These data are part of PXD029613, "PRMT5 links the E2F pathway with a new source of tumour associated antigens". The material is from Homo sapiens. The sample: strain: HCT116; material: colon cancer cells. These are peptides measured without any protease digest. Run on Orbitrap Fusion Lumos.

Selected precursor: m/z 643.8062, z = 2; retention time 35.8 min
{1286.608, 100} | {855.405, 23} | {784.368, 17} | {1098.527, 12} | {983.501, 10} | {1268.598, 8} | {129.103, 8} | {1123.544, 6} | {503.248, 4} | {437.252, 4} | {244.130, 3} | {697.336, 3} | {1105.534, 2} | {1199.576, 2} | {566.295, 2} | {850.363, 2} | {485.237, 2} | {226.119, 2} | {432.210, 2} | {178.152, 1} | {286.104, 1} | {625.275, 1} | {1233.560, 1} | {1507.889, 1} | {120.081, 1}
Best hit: STDKASMEVRY (99%)
Mods: none; Molecular formula: C53H87N15O20S; Calculated mass: 1285.5973 Da; Mass error: +0.5 ppm; Bond coverage: 9 of 10; Source protein: Holliday junction recognition protein (HJURP, Q8NCD3); Species: Homo sapiens; Observed mass: 1285.598 Da; Order not fixed by the main ion series: V9-R10
Assigned peaks: 286.104: b3-H2O, 432.210: b4, 437.252: y3, 485.237: b5-H2O, 503.248: b5, 566.295: y4, 697.336: y5, 784.368: y6, 850.363: b8, 855.405: y7, 983.501: y8, 1098.527: y9, 1105.534: b10, 1199.576: y10, 1286.608: precursor